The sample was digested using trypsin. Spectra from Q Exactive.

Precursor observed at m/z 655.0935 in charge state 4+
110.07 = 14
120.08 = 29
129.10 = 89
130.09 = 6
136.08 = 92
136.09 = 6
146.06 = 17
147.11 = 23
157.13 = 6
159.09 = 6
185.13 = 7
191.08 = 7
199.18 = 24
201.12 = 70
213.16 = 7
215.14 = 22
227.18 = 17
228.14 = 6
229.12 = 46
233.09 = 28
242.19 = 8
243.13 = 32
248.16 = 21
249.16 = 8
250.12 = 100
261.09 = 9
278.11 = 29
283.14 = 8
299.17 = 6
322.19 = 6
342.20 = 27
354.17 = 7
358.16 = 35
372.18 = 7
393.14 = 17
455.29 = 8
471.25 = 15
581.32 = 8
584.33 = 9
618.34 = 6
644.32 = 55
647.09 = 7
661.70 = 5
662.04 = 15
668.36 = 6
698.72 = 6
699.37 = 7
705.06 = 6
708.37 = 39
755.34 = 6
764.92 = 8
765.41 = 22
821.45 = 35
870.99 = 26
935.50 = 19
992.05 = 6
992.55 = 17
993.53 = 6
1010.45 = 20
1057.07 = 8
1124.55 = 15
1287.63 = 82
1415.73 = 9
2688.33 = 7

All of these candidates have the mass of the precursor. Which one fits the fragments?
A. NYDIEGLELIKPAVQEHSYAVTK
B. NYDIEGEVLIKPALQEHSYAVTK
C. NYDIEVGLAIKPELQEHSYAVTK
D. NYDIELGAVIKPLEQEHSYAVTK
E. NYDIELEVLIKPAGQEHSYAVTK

NYDIELEVLIKPAGQEHSYAVTK, labeled E.

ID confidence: 0.99
Fragment matches: 110.07 immonium H | 129.10 y(1)-H2O | 130.09 y(1)-NH3 | 136.08 immonium Y | 147.11 y(1) | 199.18 LI-CO internal | 201.12 y(4)-NH3^2+ | 213.16 VL internal | 215.14 IE-CO internal | 227.18 LI internal | 229.12 DI internal | 242.19 IK internal | 243.13 IE internal | 248.16 y(2) | 250.12 a(2) | 261.09 b(2)-NH3 | 278.11 b(2) | 342.20 LEV internal | 358.16 DIE internal | 372.18 ELE internal | 393.14 b(3) | 455.29 LEVL internal | 471.25 DIEL internal | 581.32 y(5) | 644.32 y(12)^2+ | 661.70 y(18)^3+ | 668.36 y(6) | 699.37 y(13)-H2O^2+ | 708.37 y(13)^2+ | 764.92 y(14)^2+ | 821.45 y(15)^2+ | 870.99 y(16)^2+ | 935.50 y(17)^2+ | 992.05 y(18)^2+ | 1287.63 y(12) | 1415.73 y(13)